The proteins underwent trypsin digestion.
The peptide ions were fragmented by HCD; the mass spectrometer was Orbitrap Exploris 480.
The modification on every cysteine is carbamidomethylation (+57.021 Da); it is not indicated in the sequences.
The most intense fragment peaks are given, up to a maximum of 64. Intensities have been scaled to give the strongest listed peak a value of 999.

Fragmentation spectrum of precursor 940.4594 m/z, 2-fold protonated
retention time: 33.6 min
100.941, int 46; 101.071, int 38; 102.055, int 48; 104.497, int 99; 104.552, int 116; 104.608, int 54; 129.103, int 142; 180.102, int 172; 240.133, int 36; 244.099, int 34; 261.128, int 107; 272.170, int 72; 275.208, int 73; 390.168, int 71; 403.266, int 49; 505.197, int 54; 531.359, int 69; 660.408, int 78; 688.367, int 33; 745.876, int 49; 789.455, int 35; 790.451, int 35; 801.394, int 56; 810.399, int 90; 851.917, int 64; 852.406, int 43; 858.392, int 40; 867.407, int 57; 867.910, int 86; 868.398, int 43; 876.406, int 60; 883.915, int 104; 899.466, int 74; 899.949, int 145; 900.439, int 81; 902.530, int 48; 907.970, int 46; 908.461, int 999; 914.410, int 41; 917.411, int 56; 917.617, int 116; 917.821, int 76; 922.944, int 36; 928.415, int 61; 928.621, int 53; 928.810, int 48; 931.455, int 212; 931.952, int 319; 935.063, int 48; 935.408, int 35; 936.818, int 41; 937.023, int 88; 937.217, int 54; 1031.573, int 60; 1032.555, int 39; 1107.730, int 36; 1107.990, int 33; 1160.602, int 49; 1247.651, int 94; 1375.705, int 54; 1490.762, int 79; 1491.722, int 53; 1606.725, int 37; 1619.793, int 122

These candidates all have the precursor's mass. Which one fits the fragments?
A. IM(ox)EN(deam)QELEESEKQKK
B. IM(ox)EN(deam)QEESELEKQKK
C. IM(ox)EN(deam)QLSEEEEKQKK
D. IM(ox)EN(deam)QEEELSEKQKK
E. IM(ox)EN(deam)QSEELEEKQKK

E
For the b and y ions, the match counts are 16 for A, 17 for B, 17 for C, 16 for D and 20 for E.

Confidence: 99%
Peak assignments:
Imm-Q	101.071
Imm-E	102.055
y1-H2O	129.103
b2	261.128
y2	275.208
b3	390.168
y3	403.266
b4	505.197
y4	531.359
y5	660.408
y11^2	688.367
y12^2	745.876
y6	789.455
y6 M+1	790.451
y13-H2O^2	801.394
y13^2	810.399
y14-CH4SO^2	851.917
b14-H2O^2	858.392
b14^2	867.407
b14^2 M+1	867.910
y14^2	883.915
y7	902.530
prec-CH4SO^2	908.461
prec-H2O^2	931.455
prec-NH3^2	931.952
y8	1031.573
y9	1160.602
y10	1247.651
y11	1375.705
y12	1490.762
y13	1619.793